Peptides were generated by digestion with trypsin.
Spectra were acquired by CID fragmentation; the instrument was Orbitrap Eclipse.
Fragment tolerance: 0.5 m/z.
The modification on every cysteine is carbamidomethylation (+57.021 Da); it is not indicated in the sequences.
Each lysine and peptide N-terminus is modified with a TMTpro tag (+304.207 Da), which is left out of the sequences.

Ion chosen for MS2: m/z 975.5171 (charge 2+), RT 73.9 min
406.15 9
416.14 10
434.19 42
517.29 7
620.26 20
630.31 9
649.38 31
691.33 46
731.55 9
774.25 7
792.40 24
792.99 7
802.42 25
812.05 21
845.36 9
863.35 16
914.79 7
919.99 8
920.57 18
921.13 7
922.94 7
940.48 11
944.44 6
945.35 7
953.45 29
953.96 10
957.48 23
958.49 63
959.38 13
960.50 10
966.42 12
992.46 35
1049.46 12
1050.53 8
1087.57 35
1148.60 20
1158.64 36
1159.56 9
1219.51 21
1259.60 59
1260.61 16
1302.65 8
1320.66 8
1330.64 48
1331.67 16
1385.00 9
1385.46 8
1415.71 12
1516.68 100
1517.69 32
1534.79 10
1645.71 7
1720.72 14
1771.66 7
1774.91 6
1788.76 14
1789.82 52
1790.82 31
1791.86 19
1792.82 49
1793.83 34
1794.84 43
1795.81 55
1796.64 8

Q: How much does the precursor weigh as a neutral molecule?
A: 1949.020 Da, i.e. (m/z − 1.00728) × 2.

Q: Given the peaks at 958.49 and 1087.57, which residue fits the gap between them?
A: The step is 129.08; glutamate (E) has residue mass 129.04 and matches it.

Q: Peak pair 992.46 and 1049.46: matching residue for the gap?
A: The step is 57.00; glycine (G) has residue mass 57.02 and matches it.

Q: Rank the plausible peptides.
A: EWATAEGVATLTGPSR, 0.99

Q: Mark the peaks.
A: 406.15 is a1, 416.14 is y4, 434.19 is b1, 517.29 is y5, 620.26 is b2, 630.31 is y6, 691.33 is b3, 731.55 is y7, 774.25 is b4-H2O, 792.40 is b4, 802.42 is y8, 845.36 is b5-H2O, 863.35 is b5, 940.48 is y10-H2O, 958.49 is y10, 959.38 is y10 M+1, 966.42 is parent-H2O^2, 992.46 is b6, 1049.46 is b7, 1050.53 is b7 M+1, 1087.57 is y11, 1148.60 is b8, 1158.64 is y12, 1159.56 is y12 M+1, 1219.51 is b9, 1259.60 is y13, 1260.61 is y13 M+1, 1302.65 is b10-H2O, 1320.66 is b10, 1330.64 is y14, 1331.67 is y14 M+1, 1415.71 is b11-H2O, 1516.68 is y15, 1517.69 is y15 M+1, 1534.79 is b12

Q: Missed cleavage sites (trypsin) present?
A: No missed cleavages.

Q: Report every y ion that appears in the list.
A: y4, y5, y6, y7, y8, y10, y11, y12, y13, y14 and y15.